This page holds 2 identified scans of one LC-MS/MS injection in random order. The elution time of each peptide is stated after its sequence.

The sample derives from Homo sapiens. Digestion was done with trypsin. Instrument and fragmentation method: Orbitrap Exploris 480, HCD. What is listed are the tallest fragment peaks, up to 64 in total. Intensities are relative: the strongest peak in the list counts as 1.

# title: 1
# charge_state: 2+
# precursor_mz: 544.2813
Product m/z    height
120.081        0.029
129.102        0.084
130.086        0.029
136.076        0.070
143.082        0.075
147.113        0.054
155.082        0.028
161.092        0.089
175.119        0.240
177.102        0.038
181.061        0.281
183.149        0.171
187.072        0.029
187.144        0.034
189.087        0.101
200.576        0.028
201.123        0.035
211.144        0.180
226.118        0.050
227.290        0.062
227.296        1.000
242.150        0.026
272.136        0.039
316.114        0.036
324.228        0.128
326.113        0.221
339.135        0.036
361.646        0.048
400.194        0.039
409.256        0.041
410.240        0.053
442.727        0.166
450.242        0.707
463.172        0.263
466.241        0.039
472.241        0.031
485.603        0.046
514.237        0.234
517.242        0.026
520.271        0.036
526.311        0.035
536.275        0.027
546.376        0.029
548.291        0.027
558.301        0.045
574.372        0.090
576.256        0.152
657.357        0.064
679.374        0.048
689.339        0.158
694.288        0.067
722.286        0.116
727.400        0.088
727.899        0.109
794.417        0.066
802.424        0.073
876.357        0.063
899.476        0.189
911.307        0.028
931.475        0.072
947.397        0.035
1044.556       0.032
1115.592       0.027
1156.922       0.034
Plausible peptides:
1. STPLLIHC[Trioxidation]R	highly likely, 90%
Peaks accounted for:
- 161.092: a(2)
- 175.119: y(1)
- 189.087: b(2)
- 324.228: internal PLL
- 326.113: y(2)
- 450.242: y(7)++
- 463.172: y(3)
- 574.372: internal PLLIH
- 576.256: y(4)
- 689.339: y(5)
- 802.424: y(6)
- 899.476: y(7)
RT: 25.5 min

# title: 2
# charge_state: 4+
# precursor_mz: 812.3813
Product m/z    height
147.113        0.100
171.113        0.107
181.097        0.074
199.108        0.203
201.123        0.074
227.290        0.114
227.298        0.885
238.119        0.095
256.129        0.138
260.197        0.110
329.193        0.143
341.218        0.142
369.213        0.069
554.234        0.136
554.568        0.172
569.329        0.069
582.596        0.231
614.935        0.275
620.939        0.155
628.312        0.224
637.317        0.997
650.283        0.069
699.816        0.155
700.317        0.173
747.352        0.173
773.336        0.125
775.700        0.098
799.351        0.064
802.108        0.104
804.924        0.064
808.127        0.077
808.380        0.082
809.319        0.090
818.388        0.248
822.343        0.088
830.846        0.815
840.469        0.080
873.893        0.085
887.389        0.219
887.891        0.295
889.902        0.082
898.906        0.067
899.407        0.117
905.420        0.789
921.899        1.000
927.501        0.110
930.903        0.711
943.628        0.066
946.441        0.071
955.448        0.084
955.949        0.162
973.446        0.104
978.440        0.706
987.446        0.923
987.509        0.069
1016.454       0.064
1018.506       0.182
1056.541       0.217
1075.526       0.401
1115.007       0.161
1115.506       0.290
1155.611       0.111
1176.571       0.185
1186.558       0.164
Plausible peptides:
1. PSREESSSGSSHAVM[Oxidation]DISLPTGISANEEDLK	almost certain, 98%
Peaks accounted for:
- 147.113: y(1)
- 171.113: internal AV
- 181.097: internal PT-H2O
- 199.108: internal PT
- 201.123: internal IS
- 238.119: internal PTG-H2O
- 256.129: internal PTG
- 260.197: y(2)
- 369.213: internal LPTG
- 554.234: b(16)+++
- 554.568: b(16)+++ iso1
- 620.939: b(18)+++
- 628.312: y(12)-H2O++
- 637.317: y(12)++
- 650.283: b(13)++
- 699.816: b(14)++
- 700.317: b(14)++ iso1
- 747.352: y(6)
- 773.336: b(7)
- 808.127: precursor-NH3++++
- 808.380: precursor-NH3++++ iso1
- 818.388: y(7)
- 830.846: b(16)++
- 887.389: b(17)++
- 887.891: b(17)++ iso1
- 905.420: y(8)
- 921.899: b(18)-H2O++
- 930.903: b(18)++
- 978.440: b(19)-H2O++
- 987.446: b(19)++
- 1018.506: y(9)
- 1075.526: y(10)
- 1115.007: b(22)++
- 1115.506: b(22)++ iso1
- 1176.571: y(11)
RT: 44.7 min